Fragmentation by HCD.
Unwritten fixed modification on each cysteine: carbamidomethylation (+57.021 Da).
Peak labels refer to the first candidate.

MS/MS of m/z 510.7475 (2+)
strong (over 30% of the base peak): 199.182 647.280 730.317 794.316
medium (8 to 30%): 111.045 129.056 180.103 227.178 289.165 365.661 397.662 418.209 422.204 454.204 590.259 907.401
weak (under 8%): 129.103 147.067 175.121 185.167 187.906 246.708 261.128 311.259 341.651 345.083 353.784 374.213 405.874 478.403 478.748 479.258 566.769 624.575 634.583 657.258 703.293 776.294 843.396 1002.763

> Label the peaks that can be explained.
m/z 175.121: y_1
m/z 289.165: y_2
m/z 418.209: y_3
m/z 590.259: y_5
m/z 647.280: y_6
m/z 794.316: y_7
m/z 397.662: y_7(2+)
m/z 907.401: y_8
m/z 454.204: y_8(2+)
m/z 227.178: b_2
m/z 374.213: b_3
m/z 730.317: y_7-64
m/z 365.661: y_7-64(2+)
m/z 422.204: y_8-64(2+)
m/z 199.182: a_2
m/z 478.748: p-64(2+)
m/z 261.128: internal-IM[+15.9949]

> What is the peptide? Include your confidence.
1. IIM[+15.9949]GGDENR, very strong, 99%

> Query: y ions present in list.
y1, y2, y3, y5, y6, y7 and y8.

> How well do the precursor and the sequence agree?
The calculated m/z comes out at 510.7426, for an error of +9.6 ppm.